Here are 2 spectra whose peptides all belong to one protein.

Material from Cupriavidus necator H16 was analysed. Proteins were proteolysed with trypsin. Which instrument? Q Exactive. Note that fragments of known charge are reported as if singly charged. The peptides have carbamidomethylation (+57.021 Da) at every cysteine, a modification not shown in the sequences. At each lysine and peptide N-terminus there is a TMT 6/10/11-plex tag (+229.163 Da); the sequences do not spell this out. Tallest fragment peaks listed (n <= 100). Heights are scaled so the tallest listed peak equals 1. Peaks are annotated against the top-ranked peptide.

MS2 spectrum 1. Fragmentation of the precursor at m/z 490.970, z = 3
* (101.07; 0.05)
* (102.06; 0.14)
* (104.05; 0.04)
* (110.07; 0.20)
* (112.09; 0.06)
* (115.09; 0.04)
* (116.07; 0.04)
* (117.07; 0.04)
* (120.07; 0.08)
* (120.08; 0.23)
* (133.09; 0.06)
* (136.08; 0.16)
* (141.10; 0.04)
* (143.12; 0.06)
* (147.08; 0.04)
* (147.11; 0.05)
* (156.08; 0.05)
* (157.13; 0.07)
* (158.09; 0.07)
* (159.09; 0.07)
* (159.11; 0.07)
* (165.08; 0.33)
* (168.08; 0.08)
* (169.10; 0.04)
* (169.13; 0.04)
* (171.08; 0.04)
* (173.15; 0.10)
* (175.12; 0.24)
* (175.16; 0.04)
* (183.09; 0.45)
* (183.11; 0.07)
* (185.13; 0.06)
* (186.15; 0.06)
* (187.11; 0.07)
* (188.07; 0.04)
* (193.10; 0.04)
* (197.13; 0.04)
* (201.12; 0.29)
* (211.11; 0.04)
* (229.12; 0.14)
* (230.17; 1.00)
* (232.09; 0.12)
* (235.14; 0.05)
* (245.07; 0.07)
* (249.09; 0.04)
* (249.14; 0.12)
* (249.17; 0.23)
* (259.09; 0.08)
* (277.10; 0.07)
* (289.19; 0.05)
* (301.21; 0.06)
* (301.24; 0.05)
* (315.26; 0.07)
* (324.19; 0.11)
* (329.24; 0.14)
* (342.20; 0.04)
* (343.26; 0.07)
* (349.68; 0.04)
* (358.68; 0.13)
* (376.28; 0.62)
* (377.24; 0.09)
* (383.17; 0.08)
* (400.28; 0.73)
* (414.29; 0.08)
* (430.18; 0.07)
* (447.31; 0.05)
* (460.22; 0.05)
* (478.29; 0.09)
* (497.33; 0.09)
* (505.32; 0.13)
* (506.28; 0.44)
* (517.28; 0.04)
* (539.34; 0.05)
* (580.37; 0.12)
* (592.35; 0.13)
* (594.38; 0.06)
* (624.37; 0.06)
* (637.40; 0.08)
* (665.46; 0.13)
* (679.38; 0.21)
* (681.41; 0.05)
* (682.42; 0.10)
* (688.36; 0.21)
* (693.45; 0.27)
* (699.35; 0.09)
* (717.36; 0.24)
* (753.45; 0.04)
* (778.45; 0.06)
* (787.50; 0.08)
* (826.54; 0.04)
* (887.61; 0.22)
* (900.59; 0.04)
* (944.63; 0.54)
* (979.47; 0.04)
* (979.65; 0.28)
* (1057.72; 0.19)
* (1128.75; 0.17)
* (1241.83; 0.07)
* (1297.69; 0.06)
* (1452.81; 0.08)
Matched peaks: 230.17 (cleaved tag), 400.28 (b2), 376.28 (y1), 693.45 (b5), 679.38 (y4), 102.06 (immonium E), 329.24 (b1), 505.32 (y2), 592.35 (y3), 665.46 (a5), 497.33 (b3), 594.38 (b4), 778.45 (y5), 301.24 (a1)
Likeliest peptide: VAPPVVSSEK
Match probability: 99%

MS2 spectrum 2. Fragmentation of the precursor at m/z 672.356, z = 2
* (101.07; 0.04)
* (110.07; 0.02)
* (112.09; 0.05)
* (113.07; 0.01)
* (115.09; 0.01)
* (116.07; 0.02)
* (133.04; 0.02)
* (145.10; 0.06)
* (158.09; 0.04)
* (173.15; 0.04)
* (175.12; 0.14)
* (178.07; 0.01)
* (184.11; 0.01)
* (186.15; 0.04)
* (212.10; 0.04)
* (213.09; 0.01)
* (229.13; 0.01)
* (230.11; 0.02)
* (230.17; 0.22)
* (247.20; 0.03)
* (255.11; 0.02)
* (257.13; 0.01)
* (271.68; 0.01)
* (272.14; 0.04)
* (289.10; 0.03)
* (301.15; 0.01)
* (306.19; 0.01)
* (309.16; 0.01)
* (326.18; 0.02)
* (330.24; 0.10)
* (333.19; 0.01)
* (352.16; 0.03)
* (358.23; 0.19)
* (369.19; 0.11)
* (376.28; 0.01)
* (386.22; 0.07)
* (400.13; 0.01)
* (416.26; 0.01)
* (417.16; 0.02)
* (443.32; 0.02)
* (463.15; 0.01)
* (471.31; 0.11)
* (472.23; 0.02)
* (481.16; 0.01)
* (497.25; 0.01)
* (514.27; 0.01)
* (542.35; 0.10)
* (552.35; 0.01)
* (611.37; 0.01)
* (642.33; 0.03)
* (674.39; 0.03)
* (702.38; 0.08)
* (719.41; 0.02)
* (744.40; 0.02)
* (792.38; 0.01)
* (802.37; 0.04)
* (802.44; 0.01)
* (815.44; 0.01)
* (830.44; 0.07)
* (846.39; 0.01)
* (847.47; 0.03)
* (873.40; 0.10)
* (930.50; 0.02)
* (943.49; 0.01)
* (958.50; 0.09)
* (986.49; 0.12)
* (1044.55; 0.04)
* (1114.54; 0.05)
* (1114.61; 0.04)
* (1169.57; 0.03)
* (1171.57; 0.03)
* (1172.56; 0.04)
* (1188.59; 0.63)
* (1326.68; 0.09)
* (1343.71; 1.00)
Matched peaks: 1343.71 (precursor), 230.17 (cleaved tag), 358.23 (b1), 175.12 (y1), 986.49 (y8), 471.31 (b2), 369.19 (y3-NH3), 330.24 (a1), 542.35 (b3), 873.40 (y7), 958.50 (b6), 702.38 (b4), 386.22 (y3), 830.44 (b5), 112.09 (immonium R-NH3), 101.07 (immonium Q), 272.14 (y2-NH3), 802.37 (y6), 158.09 (y1-NH3), 642.33 (y5), 674.39 (a4), 443.32 (a2), 930.50 (a6), 133.04 (immonium C(cam)), 417.16 (int CQQ), 802.44 (a5), 497.25 (y4-NH3), 514.27 (y4)
Likeliest peptide: QIACQQPNR
Match probability: 99%

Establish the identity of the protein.
OmpA family protein (H16_A0788, Q0KDI6).

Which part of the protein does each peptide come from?
VAPPVVSSEK (84-93), QIACQQPNR (196-204).

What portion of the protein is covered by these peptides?
Coverage: 19 of 217 residues, 9%.